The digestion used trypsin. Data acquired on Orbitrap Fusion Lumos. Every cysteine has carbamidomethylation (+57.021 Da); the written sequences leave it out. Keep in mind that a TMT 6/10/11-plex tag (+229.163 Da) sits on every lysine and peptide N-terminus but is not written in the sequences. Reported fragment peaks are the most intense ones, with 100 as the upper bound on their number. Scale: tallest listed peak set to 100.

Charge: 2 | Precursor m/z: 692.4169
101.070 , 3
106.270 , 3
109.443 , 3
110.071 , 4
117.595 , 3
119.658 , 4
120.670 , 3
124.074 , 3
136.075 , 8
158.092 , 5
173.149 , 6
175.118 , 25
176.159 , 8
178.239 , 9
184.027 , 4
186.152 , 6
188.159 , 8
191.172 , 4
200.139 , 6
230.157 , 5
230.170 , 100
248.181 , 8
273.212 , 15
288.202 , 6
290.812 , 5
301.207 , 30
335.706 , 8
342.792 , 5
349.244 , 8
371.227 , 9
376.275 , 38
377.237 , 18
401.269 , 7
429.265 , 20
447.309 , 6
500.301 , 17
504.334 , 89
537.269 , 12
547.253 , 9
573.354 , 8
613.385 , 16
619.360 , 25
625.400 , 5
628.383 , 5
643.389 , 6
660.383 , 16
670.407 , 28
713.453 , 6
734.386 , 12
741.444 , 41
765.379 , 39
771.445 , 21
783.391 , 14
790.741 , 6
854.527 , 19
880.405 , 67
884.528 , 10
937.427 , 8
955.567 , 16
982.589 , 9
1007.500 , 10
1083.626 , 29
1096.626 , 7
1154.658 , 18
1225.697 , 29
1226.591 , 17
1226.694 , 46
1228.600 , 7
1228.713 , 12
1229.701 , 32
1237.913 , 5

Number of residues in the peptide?
Number of residues: 11.

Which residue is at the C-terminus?
The residue is arginine (R).

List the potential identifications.
AQALGALQNIR 99%

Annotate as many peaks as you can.
101.070 -> immonium Q; 158.092 -> y1-NH3; 175.118 -> y1; 230.170 -> tag ion; 273.212 -> a1; 288.202 -> y2; 301.207 -> b1; 401.269 -> a2; 429.265 -> b2; 500.301 -> b3; 613.385 -> b4; 643.389 -> y5; 670.407 -> b5; 713.453 -> a6; 741.444 -> b6; 771.445 -> y7; 854.527 -> b7; 884.528 -> y8; 955.567 -> y9; 982.589 -> b8; 1083.626 -> y10; 1096.626 -> b9